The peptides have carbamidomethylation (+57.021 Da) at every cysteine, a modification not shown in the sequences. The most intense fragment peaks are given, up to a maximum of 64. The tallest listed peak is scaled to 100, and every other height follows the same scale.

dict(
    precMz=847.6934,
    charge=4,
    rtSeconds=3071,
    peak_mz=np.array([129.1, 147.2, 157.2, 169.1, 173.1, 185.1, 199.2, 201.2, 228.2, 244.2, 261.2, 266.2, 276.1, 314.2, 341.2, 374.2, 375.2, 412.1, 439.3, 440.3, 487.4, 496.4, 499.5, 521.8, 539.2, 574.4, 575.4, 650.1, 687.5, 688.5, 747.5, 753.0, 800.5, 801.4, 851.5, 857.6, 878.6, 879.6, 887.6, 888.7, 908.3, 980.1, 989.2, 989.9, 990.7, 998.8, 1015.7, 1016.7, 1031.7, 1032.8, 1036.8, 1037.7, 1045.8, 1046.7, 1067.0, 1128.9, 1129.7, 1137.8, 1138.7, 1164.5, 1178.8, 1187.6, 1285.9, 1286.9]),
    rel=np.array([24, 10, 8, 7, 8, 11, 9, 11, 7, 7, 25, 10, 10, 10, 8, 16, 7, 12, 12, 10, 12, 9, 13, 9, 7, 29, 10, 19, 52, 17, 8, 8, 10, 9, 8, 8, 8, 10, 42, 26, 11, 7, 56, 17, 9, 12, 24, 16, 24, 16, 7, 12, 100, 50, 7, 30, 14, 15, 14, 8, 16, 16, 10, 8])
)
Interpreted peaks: 147.2 y1 +K; 261.2 y2 +N; 374.2 y3 +L; 487.4 y4 +L; 574.4 y5 +S; 687.5 y6 +I; 800.5 y7 +I; 887.6 y8 +S; 1015.7 y9 +Q; 650.1 y12++ +PSV; 276.1 b2 +FK; 439.3 b3 +Y; 878.6 b7; 989.2 b18++; 1045.8 b19++ +I; 1137.8 b21++ +PS; 129.1 y1-H2O; 879.6 b16-H2O++; 980.1 b18-H2O++; 1128.9 b21-H2O++; 1285.9 b24-H2O++; 1178.8 y22++ or b22-NH3++; 575.4 y5 M+1; 688.5 y6 M+1; 1016.7 y9 M+1
Candidate peptides:
1. FKYPNEVGPGAYDIHSSNIPSVQSIISLLNK (99%)
Theoretical neutral mass: 3386.7511 Da
Mass error: -1.9 ppm
Share of listed intensity explained: 56%
From protein: 5-methyltetrahydropteroyltriglutamate--homocysteine methyltransferase (metE, P57142)
Protein positions: 678-708
Measured neutral mass: 3386.744 Da

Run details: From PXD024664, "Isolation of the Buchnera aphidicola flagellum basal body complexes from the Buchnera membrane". The sample was obtained from Buchnera aphidicola str. APS (Acyrthosiphon pisum). Sample conditions: strain: APS (symbiont of Acyrthosiphon pisum); material: Buchnera cells isolated from pea aphids; host: Acyrthosiphon pisum line LSR1, 4th instar. Protein digestion was performed with trypsin. MS instrument: Orbitrap Fusion. Fragments were measured at unit resolution, so match them within 0.5 m/z.